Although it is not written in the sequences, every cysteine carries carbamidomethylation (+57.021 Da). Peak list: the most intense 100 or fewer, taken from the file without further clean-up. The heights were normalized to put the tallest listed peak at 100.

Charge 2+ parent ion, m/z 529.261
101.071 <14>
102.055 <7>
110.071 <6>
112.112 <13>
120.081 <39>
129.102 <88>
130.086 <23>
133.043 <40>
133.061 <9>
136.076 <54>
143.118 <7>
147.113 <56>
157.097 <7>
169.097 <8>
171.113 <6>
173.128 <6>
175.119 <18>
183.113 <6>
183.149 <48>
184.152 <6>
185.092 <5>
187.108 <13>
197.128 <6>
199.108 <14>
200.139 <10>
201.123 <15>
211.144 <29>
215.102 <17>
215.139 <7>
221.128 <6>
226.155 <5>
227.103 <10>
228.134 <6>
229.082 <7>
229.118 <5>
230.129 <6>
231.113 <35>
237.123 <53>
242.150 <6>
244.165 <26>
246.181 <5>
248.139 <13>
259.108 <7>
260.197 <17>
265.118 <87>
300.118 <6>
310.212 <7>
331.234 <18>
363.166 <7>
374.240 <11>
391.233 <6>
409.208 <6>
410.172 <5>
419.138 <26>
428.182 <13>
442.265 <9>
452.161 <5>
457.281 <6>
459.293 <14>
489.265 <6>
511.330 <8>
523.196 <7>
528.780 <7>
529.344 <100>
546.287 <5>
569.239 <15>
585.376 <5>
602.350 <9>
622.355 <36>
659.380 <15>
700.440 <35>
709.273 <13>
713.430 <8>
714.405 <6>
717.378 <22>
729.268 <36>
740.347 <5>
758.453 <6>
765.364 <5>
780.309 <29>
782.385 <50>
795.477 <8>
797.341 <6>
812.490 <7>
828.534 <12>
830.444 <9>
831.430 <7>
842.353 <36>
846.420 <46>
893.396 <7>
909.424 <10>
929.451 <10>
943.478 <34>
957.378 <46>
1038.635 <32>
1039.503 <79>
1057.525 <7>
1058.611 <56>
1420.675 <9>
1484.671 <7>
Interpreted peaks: 129.102: y1-18 | 147.113: y1 | 136.076: imm Y | 782.385: y6 | 133.043: imm C(cam) | 120.081: imm F | 622.355: y5 | 780.309: b6-18 | 419.138: b3-17 | 130.086: y1-17 | 331.234: y3 | 260.197: y2 | 459.293: y4 | 101.071: a1 | 248.139: a2 | 709.273: b5-18 | 929.451: y7 | 442.265: y4-17 | 893.396: b7-18 | 259.108: b2-17 | 523.196: int. CYQA | 363.166: int. YQA | 452.161: int. CYQ | 765.364: y6-17
Call: QFCYQALK (prob. 99%)
Theoretical neutral mass: 1056.5063 Da; Matched intensity: 31%; Cleavages seen: 7 of 7; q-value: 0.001; Precursor neutral mass: 1056.507 Da

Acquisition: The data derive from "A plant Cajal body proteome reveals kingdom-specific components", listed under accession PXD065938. The specimen is from Nicotiana benthamiana. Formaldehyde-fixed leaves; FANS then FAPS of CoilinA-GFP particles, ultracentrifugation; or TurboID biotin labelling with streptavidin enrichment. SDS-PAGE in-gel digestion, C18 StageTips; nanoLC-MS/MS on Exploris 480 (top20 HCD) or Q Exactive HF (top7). Sample conditions: material: leaf nuclear fractions and isolated Cajal bodies; extract: fluorescence-activated sorted nuclei and particles, crosslink reversed; method: label-free, Orbitrap Exploris 480, top20 HCD; pooled peak list. Proteins were proteolysed with trypsin. Where isotope peaks gave a fragment's charge, it was converted to its singly charged m/z.